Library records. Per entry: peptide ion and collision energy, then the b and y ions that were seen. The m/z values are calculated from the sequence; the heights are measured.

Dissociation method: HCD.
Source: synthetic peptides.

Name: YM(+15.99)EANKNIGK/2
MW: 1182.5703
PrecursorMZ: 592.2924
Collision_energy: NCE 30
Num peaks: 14
147.113 328 y1
204.134 536 y2
311.106 344 b2
317.218 133 y3
431.261 156 y4
437.243 47 y8++
510.761 488 y9++
559.356 59 y5
673.399 237 y6
744.436 290 y7
867.367 77 b7
873.479 999 y8
980.451 176 b8
1020.514 80 y9

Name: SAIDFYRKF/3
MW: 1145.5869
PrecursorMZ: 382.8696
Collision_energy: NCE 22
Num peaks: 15
159.076 153 b2
166.086 19 y1
272.160 5 b3
294.181 4 y2
307.176 5 y4++
380.711 156 y5++
387.187 5 b4
438.224 268 y6++
450.282 14 y3
491.261 2 b8++
494.766 999 y7++
530.285 289 y8++
613.346 51 y4
760.414 78 y5
875.441 106 y6

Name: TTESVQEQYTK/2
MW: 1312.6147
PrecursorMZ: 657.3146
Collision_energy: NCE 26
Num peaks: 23
147.113 164 y1
203.103 738 b2
248.160 217 y2
332.145 141 b3
398.695 37 y6++
411.224 246 y3
419.177 153 b4
448.230 43 y7++
491.746 22 y8++
518.246 73 b5
539.282 214 y4
556.267 174 y9++
606.791 117 y10++
646.304 47 b6
668.325 428 y5
775.347 28 b7
796.384 913 y6
895.452 350 y7
903.405 24 b8
982.484 935 y8
1111.527 999 y9
1167.516 18 b10
1212.574 48 y10

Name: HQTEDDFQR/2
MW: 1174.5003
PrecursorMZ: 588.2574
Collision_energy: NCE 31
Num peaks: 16
175.119 116 y1
266.125 568 b2
303.178 32 y2
367.172 38 b3
450.246 303 y3
496.215 20 b4
519.728 26 y8++
565.273 210 y4
611.242 43 b5
680.300 106 y5
726.269 98 b6
809.342 145 y6
873.337 19 b7
910.390 999 y7
1001.396 19 b8
1038.449 409 y8

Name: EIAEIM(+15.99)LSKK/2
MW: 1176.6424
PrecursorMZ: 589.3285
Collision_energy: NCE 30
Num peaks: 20
147.113 159 y1
243.134 346 b2
275.208 90 y2
314.171 110 b3
362.240 142 y3
368.225 62 y6++
432.747 99 y7++
443.214 73 b4
468.265 605 y8++
475.324 130 y4
524.807 125 y9++
556.298 19 b5
622.359 299 y5
703.333 21 b6
735.443 387 y6
816.417 7 b7
864.486 328 y7
935.523 999 y8
1031.544 20 b9
1048.607 6 y9

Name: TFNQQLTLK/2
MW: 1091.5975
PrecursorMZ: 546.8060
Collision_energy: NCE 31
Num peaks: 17
147.113 197 y1
249.123 343 b2
260.197 139 y2
361.245 298 y3
363.166 41 b3
365.727 10 y6++
422.748 39 y7++
474.329 197 y4
491.225 27 b4
496.282 42 y8++
602.387 184 y5
619.283 18 b5
730.446 197 y6
732.367 10 b6
833.415 2 b7
844.489 999 y7
991.557 49 y8

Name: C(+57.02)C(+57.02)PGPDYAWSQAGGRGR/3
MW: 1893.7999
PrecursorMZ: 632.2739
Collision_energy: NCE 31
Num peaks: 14
175.119 11 y1
232.140 3 y2
321.069 121 b2
394.710 8 y8++
418.121 4 b3
487.749 9 y9++
523.268 16 y10++
604.800 127 y11++
662.313 9 y12++
710.839 97 y13++
739.350 108 y14++
787.877 999 y15++
867.892 8 y16++
1208.592 3 y11